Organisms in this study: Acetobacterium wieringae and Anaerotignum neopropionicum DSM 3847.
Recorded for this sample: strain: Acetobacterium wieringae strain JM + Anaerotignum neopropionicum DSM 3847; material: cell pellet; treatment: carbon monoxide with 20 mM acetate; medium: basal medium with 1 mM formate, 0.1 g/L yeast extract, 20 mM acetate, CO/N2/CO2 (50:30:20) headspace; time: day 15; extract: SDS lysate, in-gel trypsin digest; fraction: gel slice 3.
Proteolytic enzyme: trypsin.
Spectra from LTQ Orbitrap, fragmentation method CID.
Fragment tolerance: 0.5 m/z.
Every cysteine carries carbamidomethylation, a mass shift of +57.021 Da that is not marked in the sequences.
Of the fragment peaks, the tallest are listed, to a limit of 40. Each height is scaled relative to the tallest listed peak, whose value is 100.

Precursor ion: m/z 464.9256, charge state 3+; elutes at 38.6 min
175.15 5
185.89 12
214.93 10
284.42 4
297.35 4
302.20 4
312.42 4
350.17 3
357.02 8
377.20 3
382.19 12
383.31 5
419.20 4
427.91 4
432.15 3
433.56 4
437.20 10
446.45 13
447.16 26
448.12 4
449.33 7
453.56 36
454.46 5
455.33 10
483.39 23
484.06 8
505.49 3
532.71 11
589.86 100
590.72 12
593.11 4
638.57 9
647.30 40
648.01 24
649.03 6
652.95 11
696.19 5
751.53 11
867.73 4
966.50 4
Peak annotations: y(1) +R (175.15), y(5)^2+ (284.42), y(7) +AL (751.53), y(9)^2+ +VD (483.39), y(11)^2+ +NV (589.86), y(12)^2+ +D (647.30), b(7)^2+ (357.02), y(4)-17 (437.20), y(12)-18^2+ (638.57), y(10)^2+ or b(11)-18^2+ (532.71)
Best hit: VDNVVDALIAAHR
Conf.: 99%
Runners-up: none close
Modifications: none; Elemental formula: C60H101N19O19; Explained intensity: 47%; Backbone bonds with an ion: 7 of 12; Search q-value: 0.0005; Organism: Anaerotignum neopropionicum; Precursor neutral mass: 1391.755 Da; Order not shown by the fragments: N3-V4, V5-D6, I9-H12